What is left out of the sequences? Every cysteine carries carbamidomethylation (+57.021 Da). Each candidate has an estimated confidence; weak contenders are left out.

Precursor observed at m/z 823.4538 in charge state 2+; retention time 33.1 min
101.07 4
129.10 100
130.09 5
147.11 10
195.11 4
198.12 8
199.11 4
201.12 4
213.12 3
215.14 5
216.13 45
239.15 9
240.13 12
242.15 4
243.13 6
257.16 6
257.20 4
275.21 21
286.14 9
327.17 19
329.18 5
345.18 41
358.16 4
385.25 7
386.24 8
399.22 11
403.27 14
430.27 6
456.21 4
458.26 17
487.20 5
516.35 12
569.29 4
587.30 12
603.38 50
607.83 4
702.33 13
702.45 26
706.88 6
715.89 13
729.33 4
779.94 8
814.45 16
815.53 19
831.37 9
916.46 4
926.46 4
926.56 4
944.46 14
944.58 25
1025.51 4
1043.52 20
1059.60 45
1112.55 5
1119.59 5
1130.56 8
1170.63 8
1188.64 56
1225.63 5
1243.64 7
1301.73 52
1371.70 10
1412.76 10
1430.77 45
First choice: SKQ[+0.9840]LEDELVSLQKK
Confidence in the match: 0.99
Formula: C71H124N18O26 | Calculated mass: 1644.8934 Da | Error: -0.2 ppm | Cleavages seen: 13 of 13 | Species: Homo sapiens | Residues the ladder does not order: none
Marked peaks:
101.07 4 imm Q
129.10 100 y1-H2O
130.09 5 y1-NH3
147.11 10 y1
195.11 4 ?
198.12 8 b2-H2O
199.11 4 b2-NH3
201.12 4 int. SL
213.12 3 ?
215.14 5 int. Q[+0.9840]L-CO
216.13 45 b2
239.15 9 ?
240.13 12 ?
242.15 4 int. LQ
243.13 6 int. Q[+0.9840]L
257.16 6 int. QK
257.20 4 y2-H2O
275.21 21 y2
286.14 9 ?
327.17 19 b3-H2O
329.18 5 int. SLQ
345.18 41 b3
358.16 4 int. LED
385.25 7 y3-H2O
386.24 8 y3-NH3
399.22 11 ?
403.27 14 y3
430.27 6 a4
456.21 4 ?
458.26 17 b4
487.20 5 int. Q[+0.9840]LED
516.35 12 y4
569.29 4 b5-H2O
587.30 12 b5
603.38 50 y5
607.83 4 ?
702.33 13 b6
702.45 26 y6
706.88 6 y12-H2O²⁺
715.89 13 y12²⁺
729.33 4 ?
779.94 8 y13²⁺
814.45 16 precursor-H2O²⁺
815.53 19 y7
831.37 9 b7
916.46 4 a8
926.46 4 ?
926.56 4 y8-H2O
944.46 14 b8
944.58 25 y8
1025.51 4 b9-H2O
1043.52 20 b9
1059.60 45 y9
1112.55 5 b10-H2O
1119.59 5 ?
1130.56 8 b10
1170.63 8 y10-H2O
1188.64 56 y10
1225.63 5 b11-H2O
1243.64 7 b11
1301.73 52 y11
1371.70 10 b12
1412.76 10 y12-H2O
1430.77 45 y12

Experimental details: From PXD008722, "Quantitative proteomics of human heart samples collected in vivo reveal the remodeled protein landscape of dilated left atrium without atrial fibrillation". The sample was sourced from Homo sapiens. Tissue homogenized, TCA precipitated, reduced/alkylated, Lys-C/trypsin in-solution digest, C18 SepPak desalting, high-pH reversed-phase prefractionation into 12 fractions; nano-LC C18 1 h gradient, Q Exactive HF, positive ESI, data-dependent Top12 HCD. Sample conditions: material: right atrium biopsy; clinical group: mitral valve regurgitation; fraction: 2. For digestion, trypsin was used. Fragmentation was done with HCD.